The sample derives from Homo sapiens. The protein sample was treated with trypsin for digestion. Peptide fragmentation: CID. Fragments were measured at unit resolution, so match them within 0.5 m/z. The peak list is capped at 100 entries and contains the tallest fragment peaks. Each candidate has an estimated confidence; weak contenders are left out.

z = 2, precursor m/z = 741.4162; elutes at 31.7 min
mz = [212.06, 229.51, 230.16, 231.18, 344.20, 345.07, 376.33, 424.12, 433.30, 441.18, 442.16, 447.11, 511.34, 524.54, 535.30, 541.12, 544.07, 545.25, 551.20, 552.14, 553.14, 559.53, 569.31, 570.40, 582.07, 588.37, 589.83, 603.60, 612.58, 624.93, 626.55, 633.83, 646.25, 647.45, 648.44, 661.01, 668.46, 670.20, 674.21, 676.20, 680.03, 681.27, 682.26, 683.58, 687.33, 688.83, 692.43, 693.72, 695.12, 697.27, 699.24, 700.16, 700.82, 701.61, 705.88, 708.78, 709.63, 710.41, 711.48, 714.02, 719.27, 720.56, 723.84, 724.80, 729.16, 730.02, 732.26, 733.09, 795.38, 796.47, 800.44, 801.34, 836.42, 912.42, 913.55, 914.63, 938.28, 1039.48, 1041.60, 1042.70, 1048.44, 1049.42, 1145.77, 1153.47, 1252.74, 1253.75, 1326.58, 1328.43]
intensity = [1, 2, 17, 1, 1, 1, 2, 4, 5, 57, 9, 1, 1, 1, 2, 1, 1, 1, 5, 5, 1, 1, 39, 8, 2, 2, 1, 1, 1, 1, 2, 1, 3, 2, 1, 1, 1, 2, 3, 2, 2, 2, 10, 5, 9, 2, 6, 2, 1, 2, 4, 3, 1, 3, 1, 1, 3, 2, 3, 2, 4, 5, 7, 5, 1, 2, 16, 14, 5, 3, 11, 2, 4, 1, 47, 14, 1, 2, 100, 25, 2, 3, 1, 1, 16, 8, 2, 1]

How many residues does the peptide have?
It contains 11 residues.

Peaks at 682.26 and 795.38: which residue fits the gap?
It works out to 113.12, which fits leucine or isoleucine (L/I) (residue mass 113.08).

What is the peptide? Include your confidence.
[TMT6plex]-QTEVLLQPNPN
Conf.: 0.99
Alternatives: none found

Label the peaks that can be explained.
230.16 y2, 424.12 y4-NH3, 441.18 y4, 551.20 y5-H2O, 569.31 y5, 670.20 b4-NH3, 682.26 y6, 687.33 b4, 732.26 prec-H2O 2+, 795.38 y7, 796.47 y7 iso1, 800.44 b5, 801.34 b5 iso1, 913.55 b6, 914.63 b6 iso1, 1041.60 b7, 1042.70 b7 iso1, 1252.74 b9, 1253.75 b9 iso1